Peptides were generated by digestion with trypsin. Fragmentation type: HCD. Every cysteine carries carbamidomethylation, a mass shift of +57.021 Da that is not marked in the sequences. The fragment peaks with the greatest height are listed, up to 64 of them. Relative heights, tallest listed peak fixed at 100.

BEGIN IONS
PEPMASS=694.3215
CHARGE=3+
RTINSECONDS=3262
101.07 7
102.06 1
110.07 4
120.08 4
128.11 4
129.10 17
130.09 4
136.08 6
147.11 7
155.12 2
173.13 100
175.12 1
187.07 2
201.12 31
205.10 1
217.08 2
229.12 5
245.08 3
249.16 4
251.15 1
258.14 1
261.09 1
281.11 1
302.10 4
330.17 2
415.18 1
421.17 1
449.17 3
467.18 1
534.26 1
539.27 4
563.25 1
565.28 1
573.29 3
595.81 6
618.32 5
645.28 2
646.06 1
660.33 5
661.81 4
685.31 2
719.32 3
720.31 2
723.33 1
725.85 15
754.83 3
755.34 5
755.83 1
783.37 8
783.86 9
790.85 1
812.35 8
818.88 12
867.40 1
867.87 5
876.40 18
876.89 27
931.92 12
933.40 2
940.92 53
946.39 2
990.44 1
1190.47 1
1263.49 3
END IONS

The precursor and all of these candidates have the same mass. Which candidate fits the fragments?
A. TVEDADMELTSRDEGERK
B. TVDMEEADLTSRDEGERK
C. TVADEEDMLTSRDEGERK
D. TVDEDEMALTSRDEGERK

The peptide is TVEDADMELTSRDEGERK (A). The b and y ions that match come to 13 for A, 7 for B, 9 for C and 8 for D.

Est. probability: 99%
Labelled peaks:
- a2, 173.13
- y16^2+, 940.92
- b2, 201.12
- y15^2+, 876.40
- y1-H2O, 129.10
- y12^2+, 725.85
- y16-H2O^2+, 931.92
- y14^2+, 818.88
- y13^2+ isotope, 783.86
- y13^2+, 783.37
- y1, 147.11
- y10^2+, 595.81
- y5, 618.32
- internal-VE, 229.12
- y11^2+, 660.33
- y1-NH3, 130.09
- y9^2+, 539.27
- internal-DAD, 302.10
- internal-ED, 245.08
- b3, 330.17
- internal-ED-CO, 217.08
- internal-DA, 187.07
- y15-H2O^2+, 867.40
- y17^2+, 990.44
- internal-ME, 261.09
- internal-VEDA, 415.18
- immonium E, 102.06